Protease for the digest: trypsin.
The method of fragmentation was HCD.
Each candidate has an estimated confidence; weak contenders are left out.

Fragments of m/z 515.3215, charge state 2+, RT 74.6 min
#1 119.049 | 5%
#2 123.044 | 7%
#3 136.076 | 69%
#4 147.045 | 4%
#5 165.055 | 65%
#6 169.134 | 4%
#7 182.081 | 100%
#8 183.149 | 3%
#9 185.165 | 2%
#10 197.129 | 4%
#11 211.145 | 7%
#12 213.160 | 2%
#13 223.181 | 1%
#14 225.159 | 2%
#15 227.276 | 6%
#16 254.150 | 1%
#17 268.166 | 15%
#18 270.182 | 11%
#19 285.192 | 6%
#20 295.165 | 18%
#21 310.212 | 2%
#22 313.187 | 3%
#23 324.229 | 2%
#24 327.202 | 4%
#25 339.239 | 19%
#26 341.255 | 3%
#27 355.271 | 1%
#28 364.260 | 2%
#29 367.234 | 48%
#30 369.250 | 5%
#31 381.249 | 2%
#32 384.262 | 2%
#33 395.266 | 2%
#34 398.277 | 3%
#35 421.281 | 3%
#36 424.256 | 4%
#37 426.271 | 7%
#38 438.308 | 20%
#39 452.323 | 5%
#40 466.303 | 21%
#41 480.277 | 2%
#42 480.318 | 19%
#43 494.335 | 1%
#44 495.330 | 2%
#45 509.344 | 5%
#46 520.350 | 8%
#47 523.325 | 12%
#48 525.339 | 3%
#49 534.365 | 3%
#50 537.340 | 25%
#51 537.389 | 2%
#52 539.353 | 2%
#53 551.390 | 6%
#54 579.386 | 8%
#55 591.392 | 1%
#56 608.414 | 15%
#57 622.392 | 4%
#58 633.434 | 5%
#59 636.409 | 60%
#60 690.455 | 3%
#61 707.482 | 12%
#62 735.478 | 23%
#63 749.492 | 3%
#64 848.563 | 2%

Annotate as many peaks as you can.
* 136.076 = imm(Y)
* 169.134 = a2
* 182.081 = y1
* 183.149 = int(PL-CO)
* 185.165 = int(VI-CO)
* 197.129 = b2
* 211.145 = int(PL)
* 213.160 = int(VI)
* 268.166 = int(PLG)
* 270.182 = int(LGV)
* 295.165 = y2
* 310.212 = b3
* 327.202 = int(GVIG)
* 339.239 = a4
* 367.234 = b4
* 369.250 = int(VIGV)
* 438.308 = a5
* 466.303 = b5
* 480.318 = int(PLGVI)
* 537.340 = int(PLGVIG)
* 551.390 = a6
* 579.386 = b6
* 608.414 = a7
* 636.409 = b7
* 707.482 = a8
* 735.478 = b8
* 848.563 = b9

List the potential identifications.
VPLGVIGVIY
Certainty: very strong, 99%

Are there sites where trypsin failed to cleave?
Missed sites: 0.

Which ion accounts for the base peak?
It is y1 at m/z 182.081: the last residue (Y), charge 1+.

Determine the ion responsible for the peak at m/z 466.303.
m/z 466.303 is due to b5, that is, the first 5 residues (VPLGV), charge 1+.

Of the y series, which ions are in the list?
y1 and y2.